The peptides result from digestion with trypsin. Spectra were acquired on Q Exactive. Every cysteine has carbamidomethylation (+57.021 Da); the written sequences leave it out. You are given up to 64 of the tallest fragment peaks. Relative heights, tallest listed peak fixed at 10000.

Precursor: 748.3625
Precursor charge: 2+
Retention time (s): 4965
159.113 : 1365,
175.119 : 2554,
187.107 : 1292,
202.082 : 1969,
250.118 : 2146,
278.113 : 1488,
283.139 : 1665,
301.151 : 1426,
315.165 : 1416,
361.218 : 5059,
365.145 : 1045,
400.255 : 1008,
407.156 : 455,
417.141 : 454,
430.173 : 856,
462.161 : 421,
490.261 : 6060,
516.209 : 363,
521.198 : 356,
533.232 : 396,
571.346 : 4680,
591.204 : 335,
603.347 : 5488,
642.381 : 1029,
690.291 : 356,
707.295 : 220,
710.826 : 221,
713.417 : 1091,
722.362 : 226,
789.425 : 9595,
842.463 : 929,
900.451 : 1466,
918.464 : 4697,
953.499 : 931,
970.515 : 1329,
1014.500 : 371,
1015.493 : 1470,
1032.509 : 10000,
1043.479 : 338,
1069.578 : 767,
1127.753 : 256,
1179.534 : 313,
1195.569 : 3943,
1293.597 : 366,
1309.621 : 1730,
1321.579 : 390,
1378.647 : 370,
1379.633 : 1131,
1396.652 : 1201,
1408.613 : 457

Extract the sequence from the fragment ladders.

Precursor m/z 748.3625 at 2+ works out to 1494.710 Da neutral mass.

The y series is read from the C-terminus and starts from water plus a proton (19.018):
y1 175.119: +156.101 = R
y? 361.218: +186.099 = tentatively W, or S + V, order unknown
y? 490.261: +129.043 = E
y? 603.347: +113.086 = L/I
y? 789.425: +186.078 = W
y? 918.464: +129.039 = E
y? 1032.509: +114.045 = N
y? 1195.569: +163.060 = Y
y? 1309.621: +114.052 = N
y? 1396.652: +87.031 = S
MH+ - last y ion: 99.07 = V

b series (read from the N-terminus; start 1.007, a proton):
b2 187.107: +186.100 = tentatively S + V, order unknown
b3 301.151: +114.044 = N
b? 707.295: +406.144 = unidentified residues

Combined: VSNYNEWLE(186.099 Da)R. These steps give only the mass of each gap. Each L may be isoleucine.

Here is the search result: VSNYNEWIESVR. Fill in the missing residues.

SV weighs 186.100, for the gap of 186.099.
Calculated mass 1494.710 Da; observed 1494.710 Da.

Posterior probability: 99%
Peaks accounted for:
* 159.113 = a2
* 175.119 = y1
* 187.107 = b2
* 202.082 = int SN
* 250.118 = int NY-CO
* 278.113 = int NY
* 283.139 = b3-H2O
* 301.151 = b3
* 361.218 = y3
* 365.145 = int SNY
* 407.156 = int YNE
* 430.173 = int NEW
* 490.261 = y4
* 521.198 = int NYNE
* 603.347 = y5
* 707.295 = b6
* 789.425 = y6
* 900.451 = y7-H2O
* 918.464 = y7
* 1014.500 = y8-H2O
* 1015.493 = y8-NH3
* 1032.509 = y8
* 1195.569 = y9
* 1309.621 = y10
* 1378.647 = y11-H2O
* 1379.633 = y11-NH3
* 1396.652 = y11
Likely also present: IGSGLVQEAAPLVDK/2 at m/z 748.92, with b4 315.165, y5 571.346, y6 642.381, y7 713.417, y8 842.463, y9 970.515